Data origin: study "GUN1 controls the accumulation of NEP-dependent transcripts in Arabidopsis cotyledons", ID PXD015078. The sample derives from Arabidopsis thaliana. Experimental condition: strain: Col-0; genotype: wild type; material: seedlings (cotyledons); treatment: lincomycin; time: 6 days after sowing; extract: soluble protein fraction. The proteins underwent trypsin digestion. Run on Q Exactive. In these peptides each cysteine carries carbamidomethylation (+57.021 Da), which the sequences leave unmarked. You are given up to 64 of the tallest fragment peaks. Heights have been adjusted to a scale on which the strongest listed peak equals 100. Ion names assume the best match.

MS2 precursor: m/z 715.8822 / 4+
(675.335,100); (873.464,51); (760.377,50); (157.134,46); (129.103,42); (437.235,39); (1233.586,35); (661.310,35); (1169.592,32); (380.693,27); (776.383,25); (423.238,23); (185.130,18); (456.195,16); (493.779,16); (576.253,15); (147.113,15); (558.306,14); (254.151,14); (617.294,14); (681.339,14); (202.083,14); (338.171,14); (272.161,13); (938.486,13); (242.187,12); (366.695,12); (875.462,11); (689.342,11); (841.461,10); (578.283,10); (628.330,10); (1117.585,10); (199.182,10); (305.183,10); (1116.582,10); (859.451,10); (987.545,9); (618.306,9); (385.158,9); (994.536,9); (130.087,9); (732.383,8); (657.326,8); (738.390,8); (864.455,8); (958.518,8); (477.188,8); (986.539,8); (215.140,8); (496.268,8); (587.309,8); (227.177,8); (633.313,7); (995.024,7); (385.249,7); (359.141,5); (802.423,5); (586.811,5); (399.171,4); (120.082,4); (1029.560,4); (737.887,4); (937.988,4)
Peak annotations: 147.113 (y1); 305.183 (y3); 578.283 (y6); 675.335 (y7); 338.171 (y7(2+)); 776.383 (y8); 875.462 (y9); 1233.586 (y12); 617.294 (y12(2+)); 681.339 (y13(2+)); 737.887 (y14(2+)); 937.988 (y18(2+)); 994.536 (y19(2+)); 185.130 (b2); 272.161 (b3); 661.310 (b6); 760.377 (b7); 380.693 (b7(2+)); 873.464 (b8); 437.235 (b8(2+)); 986.539 (b9); 493.779 (b9(2+)); 558.306 (b10(2+)); 586.811 (b11(2+)); 129.103 (y1-H2O); 130.087 (y1-NH3); 657.326 (y7-H2O); 1169.592 (y12-CH4SO); 864.455 (y17-H2O(2+)); 254.151 (b3-H2O); 628.330 (b12-H2O(2+)); 157.134 (a2); 633.313 (a6); 732.383 (a7); 199.182 (LL-CO internal); 215.140 (TL internal); 227.177 (LL internal); 242.187 (LK internal); 359.141 (PNM[Oxidation] internal); 385.249 (GTLL internal); 477.188 (SDHH internal); 987.545 (b9 M+1)
Proposed peptides:
  ALSDHHVLLEGTLLKPNM[Oxidation]VTPGSESAK (99%)
Mass error: +6.9 ppm | Bonds covered: 17 of 26 | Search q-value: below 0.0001 | From protein: Fructose-bisphosphate aldolase 6, cytosolic (FBA6, Q9SJQ9) | Location: 211-237 | Organism: Arabidopsis thaliana | Precursor neutral mass: 2859.500 Da | Residues whose order the peaks leave open: A1-L2, D4-H6, T12-L13, P16-M18, G22-E24, S25-A26